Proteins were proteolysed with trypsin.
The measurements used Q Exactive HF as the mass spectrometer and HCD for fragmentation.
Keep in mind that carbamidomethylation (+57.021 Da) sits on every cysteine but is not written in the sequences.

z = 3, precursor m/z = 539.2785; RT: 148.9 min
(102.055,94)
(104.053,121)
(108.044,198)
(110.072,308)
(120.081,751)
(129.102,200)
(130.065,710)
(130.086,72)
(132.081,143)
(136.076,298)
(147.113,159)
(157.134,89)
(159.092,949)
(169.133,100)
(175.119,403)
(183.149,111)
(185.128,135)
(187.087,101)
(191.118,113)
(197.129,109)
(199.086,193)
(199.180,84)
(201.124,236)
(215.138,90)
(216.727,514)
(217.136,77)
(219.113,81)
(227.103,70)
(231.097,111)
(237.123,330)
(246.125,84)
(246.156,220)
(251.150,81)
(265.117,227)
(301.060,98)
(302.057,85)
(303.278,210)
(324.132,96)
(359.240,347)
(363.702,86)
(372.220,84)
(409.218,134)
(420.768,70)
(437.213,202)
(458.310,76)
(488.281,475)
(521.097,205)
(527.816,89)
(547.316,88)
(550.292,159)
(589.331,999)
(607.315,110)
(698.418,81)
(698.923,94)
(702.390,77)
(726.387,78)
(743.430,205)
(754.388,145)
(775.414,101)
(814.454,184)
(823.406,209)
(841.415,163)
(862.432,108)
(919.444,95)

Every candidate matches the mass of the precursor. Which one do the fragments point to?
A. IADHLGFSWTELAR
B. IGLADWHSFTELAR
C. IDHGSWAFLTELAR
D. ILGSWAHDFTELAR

Answer: A (IADHLGFSWTELAR). Ion types: b and y; matched: 14 for A, 5 for B, 5 for C and 5 for D.

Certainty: 0.99
Peak assignments:
ion	m/z
imm E	102.055
imm H	110.072
imm F	120.081
a2	157.134
imm W	159.092
y1	175.119
b2	185.128
b4++	219.113
int TE	231.097
y2	246.156
int HL	251.150
int ADH	324.132
y3	359.240
a4	409.218
b4	437.213
y4	488.281
b5	550.292
y5	589.331
b6	607.315
a7	726.387
b7	754.388
y6	775.414
b8-H2O	823.406
b8	841.415
y7	862.432